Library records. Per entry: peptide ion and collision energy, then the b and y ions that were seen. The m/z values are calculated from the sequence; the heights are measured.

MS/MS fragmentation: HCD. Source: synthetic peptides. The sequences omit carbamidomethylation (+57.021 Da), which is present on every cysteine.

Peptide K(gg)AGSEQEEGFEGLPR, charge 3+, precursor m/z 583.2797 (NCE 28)
1033.495 14 y9
1030.444 30 b9
973.422 12 b8
904.452 40 y8
844.380 35 b7
775.410 100 y7
718.388 32 y6
715.337 34 b6
589.260 5 b10++
587.278 33 b5
571.320 85 y5
515.725 10 b9++
487.215 4 b8++
458.236 6 b4
442.277 100 y4
422.693 13 b7++
388.208 3 y7++
385.256 8 y3
371.204 4 b3
359.698 7 y6++
358.172 10 b6++
314.182 11 b2
272.172 44 y2
175.119 8 y1

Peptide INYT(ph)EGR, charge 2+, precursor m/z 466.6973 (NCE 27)
819.303 100 y6
705.260 47 y5
542.197 14 y4
410.155 14 y6++
391.198 6 b3
353.134 12 y5++
232.140 26 y2
228.134 82 b2
175.119 43 y1

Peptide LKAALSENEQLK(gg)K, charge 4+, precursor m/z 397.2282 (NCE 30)
873.479 30 y6
827.462 7 b8
759.436 37 y5
713.419 7 b7
630.393 36 y4
584.377 14 b6
545.280 7 y8++
502.335 73 y3
497.345 33 b5
389.251 100 y2
384.261 81 b4
380.222 7 y5++
357.213 3 b7++
313.223 13 b3
292.692 4 b6++
249.176 7 b5++
242.186 22 b2
147.113 81 y1

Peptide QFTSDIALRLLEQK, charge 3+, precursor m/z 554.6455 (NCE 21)
767.435 11 y13++
693.901 100 y12++
643.377 89 y11++
630.382 3 y5
599.861 45 y10++
542.348 37 y9++
517.298 3 y4
485.806 29 y8++
450.287 8 y7++
393.745 3 y6++
276.134 10 b2
275.171 6 y2
147.113 2 y1